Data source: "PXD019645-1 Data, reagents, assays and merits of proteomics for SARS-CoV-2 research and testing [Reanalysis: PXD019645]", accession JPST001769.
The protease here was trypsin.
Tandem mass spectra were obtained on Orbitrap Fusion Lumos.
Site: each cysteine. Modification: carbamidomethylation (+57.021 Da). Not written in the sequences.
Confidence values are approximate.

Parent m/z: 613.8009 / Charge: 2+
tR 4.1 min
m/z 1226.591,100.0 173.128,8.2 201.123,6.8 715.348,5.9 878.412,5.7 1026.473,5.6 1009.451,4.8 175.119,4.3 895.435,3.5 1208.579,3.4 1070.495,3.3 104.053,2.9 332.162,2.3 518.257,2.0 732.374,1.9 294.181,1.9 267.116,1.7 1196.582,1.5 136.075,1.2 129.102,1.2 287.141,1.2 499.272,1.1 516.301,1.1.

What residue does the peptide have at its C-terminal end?
The residue is arginine (R).

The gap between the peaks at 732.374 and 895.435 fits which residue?
The step is 163.061; tyrosine (Y) has residue mass 163.063 and matches it.

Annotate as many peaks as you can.
ion	m/z
y1 +R	175.119
y4 +ANR	516.301
y6 +SE	732.374
y7 +Y	895.435
y8 +M	1026.473
b2 +SL	201.123
b3 +M	332.162
y4-NH3	499.272
y6-NH3	715.348
y7-NH3	878.412
y8-NH3	1009.451
a2	173.128
precursor	1226.591
imm M	104.053
imm Y	136.075

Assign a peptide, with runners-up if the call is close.
SLMYSEANRR
How sure: very high, 99%
Runners-up: -

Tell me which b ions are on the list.
b2 and b3.

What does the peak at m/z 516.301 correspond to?
m/z 516.301 represents y4, namely the last 4 residues (ANRR), charge 1+.

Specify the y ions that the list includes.
y1, y4, y6, y7 and y8.